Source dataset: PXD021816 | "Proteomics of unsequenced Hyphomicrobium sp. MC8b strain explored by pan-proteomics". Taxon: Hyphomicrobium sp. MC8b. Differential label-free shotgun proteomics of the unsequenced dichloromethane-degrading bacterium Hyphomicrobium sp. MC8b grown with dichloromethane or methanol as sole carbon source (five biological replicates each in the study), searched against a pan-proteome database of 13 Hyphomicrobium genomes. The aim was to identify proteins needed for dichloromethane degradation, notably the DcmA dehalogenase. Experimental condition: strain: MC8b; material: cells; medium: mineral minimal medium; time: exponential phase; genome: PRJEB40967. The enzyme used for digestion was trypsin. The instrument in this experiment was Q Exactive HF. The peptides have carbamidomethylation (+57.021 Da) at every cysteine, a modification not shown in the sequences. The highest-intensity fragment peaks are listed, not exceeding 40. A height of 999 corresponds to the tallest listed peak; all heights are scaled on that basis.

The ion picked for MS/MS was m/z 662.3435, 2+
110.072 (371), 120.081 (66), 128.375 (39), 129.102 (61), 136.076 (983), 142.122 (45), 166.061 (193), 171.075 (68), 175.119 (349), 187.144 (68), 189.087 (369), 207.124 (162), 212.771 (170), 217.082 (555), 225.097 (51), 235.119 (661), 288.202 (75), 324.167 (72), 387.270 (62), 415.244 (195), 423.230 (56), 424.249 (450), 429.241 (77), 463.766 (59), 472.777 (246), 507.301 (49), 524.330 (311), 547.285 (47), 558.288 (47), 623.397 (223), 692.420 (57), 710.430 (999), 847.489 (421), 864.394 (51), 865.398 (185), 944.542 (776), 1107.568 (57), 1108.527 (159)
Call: SEYPHSVHVLR
Reliability: confident
Runners-up: none in contention
Molecular formula: C59H90N18O17
Calculated monoisotopic mass: 1322.6731 Da
Precursor error: -0.5 ppm
Cleavages seen: 9 of 10
From protein: Formate dehydrogenase beta subunit (SAMN04488557_0829, A0A1I7MZG5)
Precursor neutral mass: 1322.672 Da
Assigned peaks:
110.072 H immonium
136.076 Y immonium
175.119 y1
189.087 a2
207.124 PH-CO internal
217.082 b2
225.097 HS internal
235.119 PH internal
288.202 y2
324.167 HSV internal
387.270 y3
415.244 y7-H2O²⁺
424.249 y7²⁺
463.766 y8-H2O²⁺
472.777 y8²⁺
507.301 y4-NH3
524.330 y4
623.397 y5
692.420 y6-H2O
710.430 y6
847.489 y7
944.542 y8